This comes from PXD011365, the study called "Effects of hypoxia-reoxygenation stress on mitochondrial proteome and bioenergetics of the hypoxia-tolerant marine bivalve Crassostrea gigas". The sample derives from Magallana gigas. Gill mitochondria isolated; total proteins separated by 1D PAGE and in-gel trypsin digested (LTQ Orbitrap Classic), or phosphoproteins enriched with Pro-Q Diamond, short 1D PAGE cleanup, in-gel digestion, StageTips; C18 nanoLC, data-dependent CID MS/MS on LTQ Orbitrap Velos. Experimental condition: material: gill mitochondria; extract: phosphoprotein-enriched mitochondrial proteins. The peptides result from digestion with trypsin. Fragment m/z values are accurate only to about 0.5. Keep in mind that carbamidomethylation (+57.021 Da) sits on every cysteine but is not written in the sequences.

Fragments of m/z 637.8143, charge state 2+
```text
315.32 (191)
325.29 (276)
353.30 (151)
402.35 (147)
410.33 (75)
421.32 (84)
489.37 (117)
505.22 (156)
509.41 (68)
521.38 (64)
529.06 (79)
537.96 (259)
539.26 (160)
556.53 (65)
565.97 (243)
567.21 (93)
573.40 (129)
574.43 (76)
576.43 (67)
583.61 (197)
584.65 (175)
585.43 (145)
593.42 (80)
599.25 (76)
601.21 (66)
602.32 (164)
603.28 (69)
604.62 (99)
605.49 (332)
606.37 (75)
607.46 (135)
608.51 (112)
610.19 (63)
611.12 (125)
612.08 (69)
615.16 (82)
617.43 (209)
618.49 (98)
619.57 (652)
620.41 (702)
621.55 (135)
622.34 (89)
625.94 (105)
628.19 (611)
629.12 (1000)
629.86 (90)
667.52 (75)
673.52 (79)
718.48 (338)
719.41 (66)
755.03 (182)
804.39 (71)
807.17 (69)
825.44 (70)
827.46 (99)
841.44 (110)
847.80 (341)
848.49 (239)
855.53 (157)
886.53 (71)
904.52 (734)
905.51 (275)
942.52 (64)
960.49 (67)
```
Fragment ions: 315.32 (y3+ +PAK), 402.35 (y4+ +S), 489.37 (y5+ +S), 617.43 (y6+ +Q), 718.48 (y7+ +T), 904.52 (y9+ +GE), 509.41 (y10++ +I), 537.96 (y11++ +G), 573.40 (y12++ +A), 960.49 (b10+), 886.53 (y9-H2O+), 353.30 (b4-H2O+), 410.33 (b5-H2O+), 539.26 (b6-H2O+), 855.53 (b9-H2O+), 942.52 (b10-H2O+), 629.12 (p-H2O++), 618.49 (y6+ iso1), 719.41 (y7+ iso1), 905.51 (y9+ iso1)
Candidates:
  EAGIGETQSSPAK, 99%
Mods: none; Chemical formula: C52H87N15O22; Error: -0.8 ppm; Intensity explained: 39%; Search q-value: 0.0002; Neutral mass: 1273.614 Da; Order not shown by the fragments: G5-E6, P11-K13